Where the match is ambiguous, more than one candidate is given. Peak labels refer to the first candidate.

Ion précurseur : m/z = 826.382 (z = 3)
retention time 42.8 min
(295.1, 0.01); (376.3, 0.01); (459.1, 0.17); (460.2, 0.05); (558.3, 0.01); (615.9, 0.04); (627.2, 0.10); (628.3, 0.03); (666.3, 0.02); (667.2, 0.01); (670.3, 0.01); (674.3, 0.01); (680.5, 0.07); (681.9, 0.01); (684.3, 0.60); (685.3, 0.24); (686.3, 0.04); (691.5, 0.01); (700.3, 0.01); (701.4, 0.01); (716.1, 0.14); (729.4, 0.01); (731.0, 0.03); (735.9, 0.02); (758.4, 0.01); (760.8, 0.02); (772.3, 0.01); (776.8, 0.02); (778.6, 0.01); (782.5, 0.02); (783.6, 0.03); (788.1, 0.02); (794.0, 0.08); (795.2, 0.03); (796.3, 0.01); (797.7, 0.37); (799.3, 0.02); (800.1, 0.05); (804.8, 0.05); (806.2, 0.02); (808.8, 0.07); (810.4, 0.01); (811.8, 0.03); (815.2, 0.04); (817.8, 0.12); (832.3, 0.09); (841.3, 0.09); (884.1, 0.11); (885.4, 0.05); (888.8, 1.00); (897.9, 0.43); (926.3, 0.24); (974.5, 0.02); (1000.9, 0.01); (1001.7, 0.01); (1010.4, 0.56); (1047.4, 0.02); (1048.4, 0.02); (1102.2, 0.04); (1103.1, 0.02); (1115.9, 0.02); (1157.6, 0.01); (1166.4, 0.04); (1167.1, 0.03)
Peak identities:
459.1	y4
627.2	y6
684.3	y7
1047.4	y10
680.5	b10^2
716.1	b11^2
797.7	b12^2
841.3	b13^2
897.9	b14^2
926.3	b15^2
1010.4	b17^2
1102.2	b19^2
832.3	b13-NH3^2 or b13-H2O^2
888.8	b14-H2O^2 or b14-NH3^2
460.2	y4+i
628.3	y6+i
685.3	y7+i
1048.4	y10+i
Suggested sequence: [+229.1629]-NSMHVDMADEAYSIGPAPSQQ
P(correct): 99%
Alternative assignments: none in contention
Mods: a TMT 6/10/11-plex tag on the N-terminus
Elemental formula: C101[13C]4H162N27[15N]O37S2
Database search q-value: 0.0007
Organism: Homo sapiens
Precursor neutral mass: 2476.124 Da
Cleavage: one end was not made by the enzyme
Residues whose order the peaks leave open: N1-E10, P16-A17, P18-S19

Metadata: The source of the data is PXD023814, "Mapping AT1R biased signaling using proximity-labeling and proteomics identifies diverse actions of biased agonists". Species sampled: Homo sapiens. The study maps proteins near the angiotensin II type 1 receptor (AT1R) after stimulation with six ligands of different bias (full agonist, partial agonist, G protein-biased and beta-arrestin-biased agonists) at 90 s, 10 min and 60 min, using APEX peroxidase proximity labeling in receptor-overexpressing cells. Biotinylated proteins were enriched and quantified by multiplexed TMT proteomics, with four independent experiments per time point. Recorded for this sample: material: cells (streptavidin-enriched proximity-labeled proteins); genotype: doxycycline-inducible AT1R-APEX overexpression; extract: biotin-streptavidin enrichment; method: TMT multiplexed labeling, Orbitrap. Protease used: trypsin. The data were collected using CID fragmentation. The fragment scans are low resolution (about ±0.5 m/z).